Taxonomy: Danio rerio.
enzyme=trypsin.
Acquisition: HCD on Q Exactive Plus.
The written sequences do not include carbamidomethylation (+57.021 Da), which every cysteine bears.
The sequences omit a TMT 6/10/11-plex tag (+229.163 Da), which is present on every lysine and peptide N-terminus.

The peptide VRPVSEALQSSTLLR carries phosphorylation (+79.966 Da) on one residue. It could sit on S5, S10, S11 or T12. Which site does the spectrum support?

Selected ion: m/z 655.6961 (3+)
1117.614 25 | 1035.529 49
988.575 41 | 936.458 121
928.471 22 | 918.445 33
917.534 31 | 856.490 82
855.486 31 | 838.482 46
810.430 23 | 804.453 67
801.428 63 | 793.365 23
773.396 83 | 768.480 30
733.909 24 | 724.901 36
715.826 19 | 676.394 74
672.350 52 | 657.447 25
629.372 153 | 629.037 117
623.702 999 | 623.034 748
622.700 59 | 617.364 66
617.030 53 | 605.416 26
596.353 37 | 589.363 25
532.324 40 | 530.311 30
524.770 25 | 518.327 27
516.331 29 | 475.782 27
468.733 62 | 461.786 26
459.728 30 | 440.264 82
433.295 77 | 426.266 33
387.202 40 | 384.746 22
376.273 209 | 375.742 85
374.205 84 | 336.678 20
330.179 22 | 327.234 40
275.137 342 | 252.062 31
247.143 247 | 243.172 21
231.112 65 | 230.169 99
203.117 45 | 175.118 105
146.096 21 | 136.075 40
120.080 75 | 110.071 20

Ion(s) y6+ at 676.394, y7+ at 804.453 and y9+ at 988.575: match for S5, no match for S10. Modification at S5 explains y6+ at 676.394, y7+ at 804.453 and y9+ at 988.575; modification at S11 does not. What is seen for y6+ at 676.394, y7+ at 804.453 and y9+ at 988.575 fits S5 and does not fit T12. The location is S5: VRPVS[Phospho]EALQSSTLLR.

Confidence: very strong
Peak identities:
y1+	175.118
y5+	589.363
y6+	676.394
y7+	804.453
y8+	917.534
y9+	988.575
y10+	1117.614
b2++	243.172
b7++	524.770
b5-H3PO4++	375.742
b6-H3PO4++	440.264
b7-H3PO4++	475.782
b8-H3PO4++	532.324
b9-H3PO4++	596.353
b12-H3PO4++	733.909
precursor-H3PO4+++	623.034
cleaved tag	230.169